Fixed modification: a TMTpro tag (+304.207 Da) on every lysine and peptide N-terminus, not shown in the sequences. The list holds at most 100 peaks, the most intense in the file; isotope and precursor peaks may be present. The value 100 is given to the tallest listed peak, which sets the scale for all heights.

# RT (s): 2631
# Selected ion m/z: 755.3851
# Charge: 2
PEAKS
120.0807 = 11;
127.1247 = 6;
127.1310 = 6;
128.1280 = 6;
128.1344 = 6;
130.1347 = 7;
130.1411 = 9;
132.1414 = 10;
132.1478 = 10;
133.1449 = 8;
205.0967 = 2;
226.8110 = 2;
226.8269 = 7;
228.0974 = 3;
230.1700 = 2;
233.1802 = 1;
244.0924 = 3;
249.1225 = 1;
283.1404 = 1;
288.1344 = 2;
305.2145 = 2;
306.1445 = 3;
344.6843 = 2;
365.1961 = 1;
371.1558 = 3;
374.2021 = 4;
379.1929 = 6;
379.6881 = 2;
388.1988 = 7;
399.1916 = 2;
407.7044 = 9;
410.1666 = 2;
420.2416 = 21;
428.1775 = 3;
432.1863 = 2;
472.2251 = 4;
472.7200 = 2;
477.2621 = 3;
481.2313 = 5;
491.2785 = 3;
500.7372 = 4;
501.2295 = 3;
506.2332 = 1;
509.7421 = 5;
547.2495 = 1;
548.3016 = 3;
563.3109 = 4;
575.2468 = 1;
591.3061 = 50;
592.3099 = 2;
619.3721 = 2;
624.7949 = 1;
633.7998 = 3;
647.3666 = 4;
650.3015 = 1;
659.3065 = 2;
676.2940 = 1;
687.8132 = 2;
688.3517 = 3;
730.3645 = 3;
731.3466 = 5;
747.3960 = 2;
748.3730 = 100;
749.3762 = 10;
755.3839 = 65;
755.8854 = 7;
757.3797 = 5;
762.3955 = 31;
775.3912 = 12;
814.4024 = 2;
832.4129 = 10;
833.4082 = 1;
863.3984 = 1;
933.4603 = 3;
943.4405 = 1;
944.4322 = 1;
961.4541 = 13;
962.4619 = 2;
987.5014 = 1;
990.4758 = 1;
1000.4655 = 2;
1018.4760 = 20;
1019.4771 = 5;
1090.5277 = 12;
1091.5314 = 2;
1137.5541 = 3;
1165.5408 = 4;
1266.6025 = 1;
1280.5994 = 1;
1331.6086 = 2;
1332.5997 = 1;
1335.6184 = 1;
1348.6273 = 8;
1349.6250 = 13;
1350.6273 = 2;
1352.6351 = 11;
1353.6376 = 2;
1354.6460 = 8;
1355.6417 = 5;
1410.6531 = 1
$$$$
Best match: DAGVDPQGSGFR
Assignment confidence: high, 90%
Mass error: +0.8 ppm
Share of listed intensity explained: 54%
Backbone bonds with an ion: 6 of 11
Protein: VOC domain-containing protein (Bd3632, Q6MHB8)
Taxon: Bdellovibrio bacteriovorus
Precursor neutral mass: 1508.756 Da
Order not fixed by the main ion series: P6-Q7, G8-R12
Assigned peaks: [(748.3730, "y7"), (863.3984, "y8"), (1090.5277, "y11"), (420.2416, "b1"), (491.2785, "b2"), (548.3016, "b3"), (647.3666, "b4"), (762.3955, "b5"), (987.5014, "b7"), (506.2332, "y5-NH3"), (730.3645, "y7-H2O"), (731.3466, "y7-NH3"), (619.3721, "a4"), (755.3839, "parent++"), (205.0967, "GF internal"), (283.1404, "PQG internal"), (120.0807, "Imm-F"), (305.2145, "intact tag"), (127.1247, "tag reporter"), (127.1310, "tag reporter"), (128.1280, "tag reporter"), (128.1344, "tag reporter"), (130.1347, "tag reporter"), (130.1411, "tag reporter"), (132.1414, "tag reporter"), (132.1478, "tag reporter"), (133.1449, "tag reporter"), (749.3762, "y7 13C"), (755.8854, "parent++ 13C"), (1091.5314, "y11 13C")]

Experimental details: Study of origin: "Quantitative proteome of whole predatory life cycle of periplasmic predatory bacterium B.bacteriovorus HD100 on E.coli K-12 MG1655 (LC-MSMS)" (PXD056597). organism=Bdellovibrio bacteriovorus HD100. Sample details: strain: HD100 and K-12 MG1655; material: cell pellet; genotype: wild type; medium: Ca/HEPES buffer. Protease used: trypsin. The data come from Orbitrap Fusion Lumos.